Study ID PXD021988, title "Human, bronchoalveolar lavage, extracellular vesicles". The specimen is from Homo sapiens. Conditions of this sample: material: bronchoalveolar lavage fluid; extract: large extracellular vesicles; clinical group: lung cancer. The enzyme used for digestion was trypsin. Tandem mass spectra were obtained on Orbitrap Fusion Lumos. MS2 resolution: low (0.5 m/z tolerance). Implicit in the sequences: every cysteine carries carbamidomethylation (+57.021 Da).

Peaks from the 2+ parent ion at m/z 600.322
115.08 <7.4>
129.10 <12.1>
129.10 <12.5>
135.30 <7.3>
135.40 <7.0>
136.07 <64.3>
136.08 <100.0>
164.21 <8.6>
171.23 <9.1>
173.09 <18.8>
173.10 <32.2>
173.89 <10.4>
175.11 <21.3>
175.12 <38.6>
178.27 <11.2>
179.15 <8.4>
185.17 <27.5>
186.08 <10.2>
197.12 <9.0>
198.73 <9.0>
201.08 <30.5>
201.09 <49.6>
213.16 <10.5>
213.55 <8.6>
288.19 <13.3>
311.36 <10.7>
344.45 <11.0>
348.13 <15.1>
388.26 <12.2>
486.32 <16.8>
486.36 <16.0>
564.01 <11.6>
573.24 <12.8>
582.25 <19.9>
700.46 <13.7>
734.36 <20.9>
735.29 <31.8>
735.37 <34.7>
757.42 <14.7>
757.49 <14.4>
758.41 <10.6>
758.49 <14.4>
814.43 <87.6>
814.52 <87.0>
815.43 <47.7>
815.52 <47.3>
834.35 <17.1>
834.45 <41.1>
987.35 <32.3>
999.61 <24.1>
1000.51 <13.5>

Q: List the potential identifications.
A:
- AEGQGGVDVVLR (high, 99%)

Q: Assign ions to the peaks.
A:
m/z 175.12: y1
m/z 288.19: y2
m/z 486.32: y4
m/z 700.46: y6
m/z 757.42: y7
m/z 814.43: y8
m/z 999.61: y10
m/z 201.09: b2
m/z 582.25: b7-NH3
m/z 173.10: a2
m/z 1000.51: y10 13C

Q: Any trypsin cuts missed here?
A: The peptide contains none.

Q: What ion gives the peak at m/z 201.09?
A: m/z: 201.09 | Ion: b2 | Description: the first 2 residues (AE), charge 1+

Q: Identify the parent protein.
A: Glutamate-rich protein 3 (ERICH3, Q5RHP9), residues 1258 to 1269.